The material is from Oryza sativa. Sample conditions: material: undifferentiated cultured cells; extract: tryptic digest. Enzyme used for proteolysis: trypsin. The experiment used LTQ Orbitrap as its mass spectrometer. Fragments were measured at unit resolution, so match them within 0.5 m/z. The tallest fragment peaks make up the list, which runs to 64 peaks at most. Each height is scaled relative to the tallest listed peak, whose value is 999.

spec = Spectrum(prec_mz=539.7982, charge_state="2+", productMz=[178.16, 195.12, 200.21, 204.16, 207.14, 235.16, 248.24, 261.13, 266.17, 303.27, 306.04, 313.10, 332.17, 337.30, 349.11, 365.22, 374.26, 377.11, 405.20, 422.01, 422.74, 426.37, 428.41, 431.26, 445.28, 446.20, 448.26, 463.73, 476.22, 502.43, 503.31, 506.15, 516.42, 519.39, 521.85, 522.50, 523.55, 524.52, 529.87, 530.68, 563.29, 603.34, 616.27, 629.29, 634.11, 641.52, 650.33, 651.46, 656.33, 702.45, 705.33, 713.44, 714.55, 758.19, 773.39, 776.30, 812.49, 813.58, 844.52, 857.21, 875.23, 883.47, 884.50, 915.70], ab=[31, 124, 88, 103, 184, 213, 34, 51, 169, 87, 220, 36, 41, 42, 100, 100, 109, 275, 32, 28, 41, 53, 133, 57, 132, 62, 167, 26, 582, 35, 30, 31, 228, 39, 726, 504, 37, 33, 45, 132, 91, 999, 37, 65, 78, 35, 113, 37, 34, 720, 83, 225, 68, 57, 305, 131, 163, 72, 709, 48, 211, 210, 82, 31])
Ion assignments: [(204.16, "y2"), (303.27, "y3"), (374.26, "y4"), (445.28, "y5"), (516.42, "y6"), (603.34, "y7"), (702.45, "y8"), (773.39, "y9"), (844.52, "y10"), (422.74, "y10^2+"), (235.16, "b2"), (306.04, "b3"), (377.11, "b4"), (476.22, "b5"), (563.29, "b6"), (634.11, "b7"), (705.33, "b8"), (776.30, "b9"), (616.27, "b7-H2O"), (207.14, "a2"), (349.11, "a4"), (448.26, "a5"), (530.68, "p-H2O^2+")]
Best hit: YAAAVSAAAVGK
Estimated probability: 0.99
Precursor error: -0.0 ppm
Intensity explained: 59%
Species: Oryza sativa
Measured neutral mass: 1077.582 Da
Stretches of unproven order: Y1-A2, G11-K12